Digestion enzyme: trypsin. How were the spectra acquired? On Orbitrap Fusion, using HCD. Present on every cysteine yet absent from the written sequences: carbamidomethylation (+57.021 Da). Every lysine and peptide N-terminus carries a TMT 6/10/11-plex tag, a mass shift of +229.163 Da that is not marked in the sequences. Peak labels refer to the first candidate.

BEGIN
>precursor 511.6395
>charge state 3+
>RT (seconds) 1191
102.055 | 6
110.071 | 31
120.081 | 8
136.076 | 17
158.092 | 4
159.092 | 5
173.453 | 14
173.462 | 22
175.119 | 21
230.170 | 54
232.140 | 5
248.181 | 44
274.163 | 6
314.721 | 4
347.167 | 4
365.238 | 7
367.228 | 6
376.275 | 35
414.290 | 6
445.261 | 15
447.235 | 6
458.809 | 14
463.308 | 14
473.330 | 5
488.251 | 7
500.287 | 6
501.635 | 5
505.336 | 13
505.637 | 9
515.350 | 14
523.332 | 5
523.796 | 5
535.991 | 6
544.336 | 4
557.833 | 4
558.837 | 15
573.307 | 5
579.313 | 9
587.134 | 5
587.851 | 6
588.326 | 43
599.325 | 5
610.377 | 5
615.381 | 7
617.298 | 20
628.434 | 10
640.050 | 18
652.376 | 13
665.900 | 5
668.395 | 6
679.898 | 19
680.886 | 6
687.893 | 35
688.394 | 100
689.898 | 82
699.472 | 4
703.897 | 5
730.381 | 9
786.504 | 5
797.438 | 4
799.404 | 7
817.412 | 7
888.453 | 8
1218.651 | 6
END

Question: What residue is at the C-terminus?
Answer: Lysine [K].

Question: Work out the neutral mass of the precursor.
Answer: From (m/z − 1.00728) × 3 we get 1531.897 Da.

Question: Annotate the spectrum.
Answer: 230.170 whole tag, 376.275 y1, 617.298 b3, 515.350 y2-NH3, 458.809 y6^2+, 628.434 y3-NH3, 579.313 b8^2+, 505.637 parent-H2O^3+, 730.381 b4, 888.453 b6, 799.404 b5-H2O, 817.412 b5, 488.251 b2, 587.851 y8^2+, 102.055 imm. E, 786.504 y5-NH3, 523.332 y7^2+, 699.472 y4-NH3, 314.721 y3-NH3^2+

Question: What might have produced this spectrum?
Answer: EEELSALRK - high